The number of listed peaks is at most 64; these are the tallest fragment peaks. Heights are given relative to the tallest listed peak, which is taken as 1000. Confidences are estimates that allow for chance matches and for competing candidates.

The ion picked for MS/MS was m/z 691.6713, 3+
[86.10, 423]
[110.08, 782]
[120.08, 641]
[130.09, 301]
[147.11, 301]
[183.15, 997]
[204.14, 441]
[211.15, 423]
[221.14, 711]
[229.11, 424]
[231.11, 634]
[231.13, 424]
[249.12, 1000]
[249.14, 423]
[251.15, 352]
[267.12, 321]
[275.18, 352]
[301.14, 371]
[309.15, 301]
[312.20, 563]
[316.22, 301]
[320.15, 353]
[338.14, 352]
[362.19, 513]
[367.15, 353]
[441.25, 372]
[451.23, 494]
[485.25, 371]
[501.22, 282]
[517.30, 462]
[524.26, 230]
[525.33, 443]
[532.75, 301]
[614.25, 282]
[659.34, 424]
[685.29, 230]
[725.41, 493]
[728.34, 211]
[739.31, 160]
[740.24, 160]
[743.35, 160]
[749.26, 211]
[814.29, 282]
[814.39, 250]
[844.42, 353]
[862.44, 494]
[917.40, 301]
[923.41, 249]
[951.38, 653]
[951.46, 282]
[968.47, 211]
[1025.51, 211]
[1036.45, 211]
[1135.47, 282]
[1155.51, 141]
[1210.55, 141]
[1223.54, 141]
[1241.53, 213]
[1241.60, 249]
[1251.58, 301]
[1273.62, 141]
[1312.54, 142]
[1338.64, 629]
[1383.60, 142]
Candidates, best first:
#1 EFPLTFPSEYHAEHLAGK - 0.99
Modifications: none
Theoretical neutral mass: 2072.0003 Da
Precursor mass error: -4.0 ppm
Matched intensity: 33%
Backbone bonds with an ion: 10 of 17
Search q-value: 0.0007
Source protein: Trigger factor (tig, A0AAE7ANJ9)
Precursor neutral mass: 2071.992 Da
Peak assignments:
| m/z | ion |
|---|---|
| 120.08 | F immonium |
| 147.11 | y1 |
| 204.14 | y2 |
| 249.12 | a2 |
| 275.18 | y3 |
| 338.14 | internal-HAE |
| 451.23 | internal-AEHL |
| 501.22 | internal-EYHA |
| 525.33 | y5 |
| 614.25 | internal-PSEYH |
| 685.29 | internal-PSEYHA |
| 725.41 | y7 |
| 743.35 | y13(2+) |
| 814.39 | b7-H2O |
| 844.42 | y8-H2O |
| 862.44 | y8 |
| 1025.51 | y9 |
| 1223.54 | y11-H2O |
| 1241.60 | y11 |
| 1338.64 | y12 |

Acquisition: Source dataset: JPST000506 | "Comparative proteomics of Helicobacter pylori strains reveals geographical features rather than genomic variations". The protease here was trypsin.